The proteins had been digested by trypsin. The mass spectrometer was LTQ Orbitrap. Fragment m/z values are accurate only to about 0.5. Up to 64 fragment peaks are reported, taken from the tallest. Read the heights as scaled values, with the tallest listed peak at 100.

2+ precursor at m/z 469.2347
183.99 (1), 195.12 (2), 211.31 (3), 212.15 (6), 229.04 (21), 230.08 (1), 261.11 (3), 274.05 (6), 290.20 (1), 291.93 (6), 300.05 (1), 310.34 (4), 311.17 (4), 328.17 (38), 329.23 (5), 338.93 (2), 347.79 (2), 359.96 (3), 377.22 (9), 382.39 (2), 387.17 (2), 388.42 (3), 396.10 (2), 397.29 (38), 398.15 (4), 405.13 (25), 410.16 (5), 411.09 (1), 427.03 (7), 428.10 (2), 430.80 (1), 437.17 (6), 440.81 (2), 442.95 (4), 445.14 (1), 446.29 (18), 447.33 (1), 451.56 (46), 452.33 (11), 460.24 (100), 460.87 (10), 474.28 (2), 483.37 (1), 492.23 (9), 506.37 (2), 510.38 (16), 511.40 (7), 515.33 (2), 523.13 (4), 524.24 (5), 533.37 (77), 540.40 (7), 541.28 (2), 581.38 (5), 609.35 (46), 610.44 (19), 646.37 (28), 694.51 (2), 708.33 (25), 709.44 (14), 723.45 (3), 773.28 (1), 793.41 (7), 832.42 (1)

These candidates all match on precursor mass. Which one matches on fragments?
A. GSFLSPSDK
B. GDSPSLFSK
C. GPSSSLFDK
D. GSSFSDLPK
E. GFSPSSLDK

GSFLSPSDK, choice A.

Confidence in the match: confident
Assignments: 274.05 (b3-H2O), 377.22 (a4), 387.17 (b4-H2O), 397.29 (y7 2+), 405.13 (b4), 446.29 (y4), 447.33 (y4 isotope), 460.24 (precursor-H2O 2+), 492.23 (b5), 515.33 (y5-H2O), 533.37 (y5), 646.37 (y6), 793.41 (y7)